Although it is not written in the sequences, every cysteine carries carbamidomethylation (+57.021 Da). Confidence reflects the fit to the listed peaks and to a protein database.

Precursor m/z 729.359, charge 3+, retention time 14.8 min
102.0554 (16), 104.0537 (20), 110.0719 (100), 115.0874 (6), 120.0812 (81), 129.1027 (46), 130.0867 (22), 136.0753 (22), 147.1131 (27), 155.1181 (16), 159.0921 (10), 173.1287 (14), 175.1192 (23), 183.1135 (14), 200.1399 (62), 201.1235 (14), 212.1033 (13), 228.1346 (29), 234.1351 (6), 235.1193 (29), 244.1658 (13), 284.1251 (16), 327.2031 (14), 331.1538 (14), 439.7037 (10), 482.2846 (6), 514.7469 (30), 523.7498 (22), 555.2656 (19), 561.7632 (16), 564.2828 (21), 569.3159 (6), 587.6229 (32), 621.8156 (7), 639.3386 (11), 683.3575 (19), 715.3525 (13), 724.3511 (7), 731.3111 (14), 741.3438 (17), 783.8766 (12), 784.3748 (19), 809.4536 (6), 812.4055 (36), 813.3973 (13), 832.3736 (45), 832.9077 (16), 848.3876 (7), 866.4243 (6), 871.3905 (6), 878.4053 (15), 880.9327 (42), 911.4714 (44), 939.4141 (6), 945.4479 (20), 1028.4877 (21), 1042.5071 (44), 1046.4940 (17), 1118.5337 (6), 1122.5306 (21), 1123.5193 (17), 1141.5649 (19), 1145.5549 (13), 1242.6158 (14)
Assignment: [Acetyl]-MRPSTDTITVMVENSHGLR, confident
Ions assigned:
102.0554 16 immonium E
104.0537 20 immonium M
110.0719 100 immonium H
115.0874 6 ?
120.0812 81 ?
129.1027 46 ?
130.0867 22 ?
136.0753 22 ?
147.1131 27 ?
155.1181 16 ?
159.0921 10 ?
173.1287 14 ?
175.1192 23 y1
183.1135 14 ?
200.1399 62 ?
201.1235 14 ?
212.1033 13 ?
228.1346 29 ?
234.1351 6 ?
235.1193 29 ?
244.1658 13 ?
284.1251 16 ?
327.2031 14 ?
331.1538 14 ?
439.7037 10 ?
482.2846 6 y4
514.7469 30 b9-NH3^2
523.7498 22 ?
555.2656 19 ?
561.7632 16 ?
564.2828 21 b10-NH3^2
569.3159 6 y5
587.6229 32 ?
621.8156 7 y11^2
639.3386 11 ?
683.3575 19 y6
715.3525 13 ?
724.3511 7 ?
731.3111 14 ?
741.3438 17 ?
783.8766 12 ?
784.3748 19 ?
809.4536 6 ?
812.4055 36 y7
813.3973 13 ?
832.3736 45 ?
832.9077 16 ?
848.3876 7 ?
866.4243 6 ?
871.3905 6 ?
878.4053 15 ?
880.9327 42 ?
911.4714 44 y8
939.4141 6 ?
945.4479 20 ?
1028.4877 21 b9-NH3
1042.5071 44 y9
1046.4940 17 ?
1118.5337 6 ?
1122.5306 21 ?
1123.5193 17 ?
1141.5649 19 y10
1145.5549 13 ?
1242.6158 14 y11

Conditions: The sample was prepared from Homo sapiens. Plasma or serum proteins digested (trypsin) in an automatable workflow; some samples depleted and fractionated by basic reversed-phase; single-run 20 min gradient LC-MS/MS on Q Exactive instruments with label-free quantification. Protease used: trypsin. MS/MS fragmentation: HCD.